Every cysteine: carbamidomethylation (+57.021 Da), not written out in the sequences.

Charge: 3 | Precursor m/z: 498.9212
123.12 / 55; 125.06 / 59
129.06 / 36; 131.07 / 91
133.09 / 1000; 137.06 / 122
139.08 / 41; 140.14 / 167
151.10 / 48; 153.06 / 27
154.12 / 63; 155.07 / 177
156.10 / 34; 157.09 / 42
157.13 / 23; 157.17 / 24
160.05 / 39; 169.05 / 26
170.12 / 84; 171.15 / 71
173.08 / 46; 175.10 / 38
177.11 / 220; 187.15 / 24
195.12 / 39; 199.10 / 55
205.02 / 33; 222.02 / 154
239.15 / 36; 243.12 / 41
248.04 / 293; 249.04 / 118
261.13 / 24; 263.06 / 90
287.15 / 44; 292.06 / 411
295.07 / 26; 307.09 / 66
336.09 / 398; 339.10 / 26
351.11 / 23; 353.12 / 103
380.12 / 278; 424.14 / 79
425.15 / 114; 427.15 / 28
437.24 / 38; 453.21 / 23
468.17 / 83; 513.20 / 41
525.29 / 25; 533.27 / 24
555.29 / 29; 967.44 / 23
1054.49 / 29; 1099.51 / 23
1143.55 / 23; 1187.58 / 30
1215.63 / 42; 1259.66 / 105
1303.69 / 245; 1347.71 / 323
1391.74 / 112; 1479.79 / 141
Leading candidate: M[+15.9949]IKRACEQLSSR (low, 60%); or another sequence or form (low, 40%)
Neutral mass: 1493.742 Da
Explained peaks:
1347.71 y(11)
287.15 y(5)-NH3²⁺
175.10 y(3)²⁺

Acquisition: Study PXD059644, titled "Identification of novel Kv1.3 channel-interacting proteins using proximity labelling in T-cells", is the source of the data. The sample was sourced from Homo sapiens. Recorded for this sample: strain: Jurkat clone E6-1; material: cells; medium: RPMI-1640 with 10% FBS. Proteins were digested with trypsin. MS used: Q Exactive. Multiply charged fragments may be listed at their singly charged m/z, since the data were charge-deconvoluted.